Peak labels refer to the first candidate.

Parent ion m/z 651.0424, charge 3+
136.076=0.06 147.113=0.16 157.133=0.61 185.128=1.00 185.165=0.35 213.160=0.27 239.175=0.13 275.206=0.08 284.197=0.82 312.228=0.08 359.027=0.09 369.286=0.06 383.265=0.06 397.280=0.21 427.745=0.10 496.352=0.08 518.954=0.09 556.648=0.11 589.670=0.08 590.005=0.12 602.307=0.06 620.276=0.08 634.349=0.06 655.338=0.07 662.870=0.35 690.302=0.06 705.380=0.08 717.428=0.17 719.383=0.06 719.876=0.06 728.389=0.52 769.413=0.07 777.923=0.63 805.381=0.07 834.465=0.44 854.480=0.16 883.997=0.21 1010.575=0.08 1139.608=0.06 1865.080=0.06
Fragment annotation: 147.11 y1 | 157.13 a2 | 185.13 b2 | 185.17 LV-CO internal | 213.16 LV internal | 275.21 y2 | 284.20 b3 | 312.23 VIV internal | 369.29 a4 | 397.28 b4 | 427.75 y8^2 | 496.35 b5 | 556.65 y16^3 | 589.67 y17^3 | 590.01 y17^3 isotope | 662.87 y13^2 | 717.43 y7 | 719.38 y14-H2O^2 | 719.88 y14-NH3^2 | 728.39 y14^2 | 769.41 y15-NH3^2 | 777.92 y15^2 | 834.47 y16^2 | 854.48 y8 | 884.00 y17^2 | 1010.58 y10 | 1139.61 y11
Best hit: ALVIVMGKEGVHGGTLNKK
Conf.: 99%
Also possible: -
Share of listed intensity explained: 88%; Backbone bonds with an ion: 11 of 18; From protein: Isoform IIb of Profilin-2 (PFN2, P35080-2); Organism: Homo sapiens; Stretches of unproven order: A1-L2, G7-K8, G10-V11, G13-N17

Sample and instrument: This sample is of Homo sapiens origin. GFP-Trap pull-down from transfected HEK293 lysates, on-bead trypsin/LysC digestion, C18 StageTip desalting; nanoLC (50 cm C18, 91 min gradient) on Q Exactive HF-X, data-dependent top-20 HCD, label-free quantification. Protease used: trypsin. Spectra from Q Exactive HF-X, fragmentation method HCD.